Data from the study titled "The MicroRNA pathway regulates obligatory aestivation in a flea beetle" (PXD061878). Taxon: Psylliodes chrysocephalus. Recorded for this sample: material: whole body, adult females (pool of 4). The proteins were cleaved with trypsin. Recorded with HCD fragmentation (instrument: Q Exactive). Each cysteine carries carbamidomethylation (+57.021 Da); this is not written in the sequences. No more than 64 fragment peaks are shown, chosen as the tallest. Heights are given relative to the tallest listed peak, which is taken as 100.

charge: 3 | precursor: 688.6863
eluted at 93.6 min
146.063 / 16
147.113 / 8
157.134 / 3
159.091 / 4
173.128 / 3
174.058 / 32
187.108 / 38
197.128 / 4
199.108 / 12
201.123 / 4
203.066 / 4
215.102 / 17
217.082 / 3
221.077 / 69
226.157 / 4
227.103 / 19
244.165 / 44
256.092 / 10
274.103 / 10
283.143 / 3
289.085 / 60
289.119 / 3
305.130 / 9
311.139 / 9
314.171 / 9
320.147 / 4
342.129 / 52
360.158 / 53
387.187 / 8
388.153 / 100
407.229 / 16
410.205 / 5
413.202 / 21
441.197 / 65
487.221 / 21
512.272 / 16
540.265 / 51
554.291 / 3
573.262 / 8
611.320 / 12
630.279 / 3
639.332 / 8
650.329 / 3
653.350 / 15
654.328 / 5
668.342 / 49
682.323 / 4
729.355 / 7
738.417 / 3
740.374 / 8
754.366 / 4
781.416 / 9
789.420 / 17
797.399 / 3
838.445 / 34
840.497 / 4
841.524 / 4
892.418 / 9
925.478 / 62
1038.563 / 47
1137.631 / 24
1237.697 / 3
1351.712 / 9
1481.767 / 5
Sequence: (ac)-MDVVPEDVVISGIGGFYPK - very high
Explained intensity: 79%
Bonds covered: 16 of 18
Taxon: Psylliodes chrysocephalus
Neutral mass: 2063.037 Da
Order not fixed by the main ion series: P5-E6, D7-V8
Interpreted peaks:
146.06	a1
147.11	y1
173.13	internal IS-CO
174.06	b1
187.11	internal DV-CO
197.13	internal VP
199.11	internal PE-CO
201.12	internal IS
215.10	internal DV
226.16	y2-H2O
227.10	internal PE
244.17	y2
283.14	internal FY-CO
289.09	b2
311.14	internal FY
314.17	internal DVV
342.13	internal PED
360.16	a3
388.15	b3
407.23	y3
441.20	internal VPED
487.22	b4
540.27	internal PEDVV
554.29	y4
611.32	y5
653.35	internal PEDVVI
668.34	y6
781.42	y7
789.42	y15++
838.45	y8
925.48	y9
1038.56	y10
1137.63	y11
1351.71	y13